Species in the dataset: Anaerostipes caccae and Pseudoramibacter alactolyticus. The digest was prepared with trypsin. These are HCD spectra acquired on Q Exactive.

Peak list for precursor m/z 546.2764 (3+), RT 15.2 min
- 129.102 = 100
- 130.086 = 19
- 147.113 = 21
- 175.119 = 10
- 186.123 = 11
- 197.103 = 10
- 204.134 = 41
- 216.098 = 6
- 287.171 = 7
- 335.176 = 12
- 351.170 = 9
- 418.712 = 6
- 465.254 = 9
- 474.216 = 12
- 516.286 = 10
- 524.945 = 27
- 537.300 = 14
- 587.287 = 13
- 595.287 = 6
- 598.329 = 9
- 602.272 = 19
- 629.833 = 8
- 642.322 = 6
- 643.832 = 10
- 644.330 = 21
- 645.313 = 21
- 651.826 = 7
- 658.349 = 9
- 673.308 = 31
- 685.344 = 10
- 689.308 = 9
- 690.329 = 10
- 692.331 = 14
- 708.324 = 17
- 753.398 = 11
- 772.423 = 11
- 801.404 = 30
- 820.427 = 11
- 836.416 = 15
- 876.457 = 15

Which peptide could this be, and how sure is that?
GRMEQAKKDEIM[+15.9949]GK
Confidence: very high

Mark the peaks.
147.113 y1; 204.134 y2; 351.170 y3; 708.324 y6; 836.416 y7; 418.712 y7++; 474.216 b4; 602.272 b5; 673.308 b6; 801.404 b7; 465.254 b8++; 587.287 b10++; 643.832 b11++; 129.102 y1-H2O; 130.086 y1-NH3; 186.123 y2-H2O; 287.171 y3-CH4SO; 644.330 y6-CH4SO; 772.423 y7-CH4SO; 197.103 b2-NH3; 645.313 a6; 524.945 parent-CH4SO+++

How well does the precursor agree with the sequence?
The theoretical m/z is 546.2764, which gives an error of +0.1 ppm.

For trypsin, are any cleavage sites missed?
3 altogether: after R2, K7 and K8.